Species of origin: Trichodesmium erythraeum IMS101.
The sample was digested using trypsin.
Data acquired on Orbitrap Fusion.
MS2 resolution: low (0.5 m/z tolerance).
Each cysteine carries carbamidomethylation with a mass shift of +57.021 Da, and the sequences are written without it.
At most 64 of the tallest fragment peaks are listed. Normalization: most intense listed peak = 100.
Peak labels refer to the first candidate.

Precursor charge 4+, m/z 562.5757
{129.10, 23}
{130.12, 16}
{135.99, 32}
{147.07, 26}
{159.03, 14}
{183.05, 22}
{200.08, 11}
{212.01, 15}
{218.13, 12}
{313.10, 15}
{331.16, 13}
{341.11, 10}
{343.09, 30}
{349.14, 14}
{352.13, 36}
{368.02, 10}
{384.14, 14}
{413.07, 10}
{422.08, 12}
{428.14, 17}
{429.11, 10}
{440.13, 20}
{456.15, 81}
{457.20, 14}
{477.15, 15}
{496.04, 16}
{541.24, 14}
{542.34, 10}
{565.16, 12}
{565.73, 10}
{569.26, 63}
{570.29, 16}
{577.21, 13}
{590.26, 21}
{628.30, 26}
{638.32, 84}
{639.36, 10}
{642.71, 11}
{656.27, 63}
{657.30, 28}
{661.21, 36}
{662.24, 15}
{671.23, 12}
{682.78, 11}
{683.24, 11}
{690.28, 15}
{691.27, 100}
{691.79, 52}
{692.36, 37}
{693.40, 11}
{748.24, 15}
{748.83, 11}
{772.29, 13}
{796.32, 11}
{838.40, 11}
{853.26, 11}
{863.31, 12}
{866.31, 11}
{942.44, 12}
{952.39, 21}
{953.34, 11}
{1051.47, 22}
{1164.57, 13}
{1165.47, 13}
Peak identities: 147.07 -> y1 +K, 218.13 -> y2 +A, 331.16 -> y3 +L, 692.36 -> y6 +YVV, 942.44 -> y8 +HI, 642.71 -> y11(2+) +NLD, 691.27 -> y12(2+) +P, 796.32 -> y14(2+) +PL, 343.09 -> b3 +RGE, 456.15 -> b4 +I, 569.26 -> b5 +L, 656.27 -> b6 +S, 866.31 -> b8 +PL, 200.08 -> y2-18, 638.32 -> b6-18, 428.14 -> a4, 541.24 -> a5, 628.30 -> a6, 838.40 -> a8, 129.10 -> a1 or y1-18, 135.99 -> imm. Y, 457.20 -> b4 M+1, 570.29 -> b5 M+1, 639.36 -> b6-18 M+1, 657.30 -> b6 M+1, 693.40 -> y6 M+1
Best hit: RGEILSPLPNLDHIYVVLAK
Confidence in the match: 99%
Elemental formula: C104H171N27O28
Matched intensity: 56%
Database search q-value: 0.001
Protein match: 4-diphosphocytidyl-2-C-methyl-D-erythritol kinase (ispE, Q10VR1)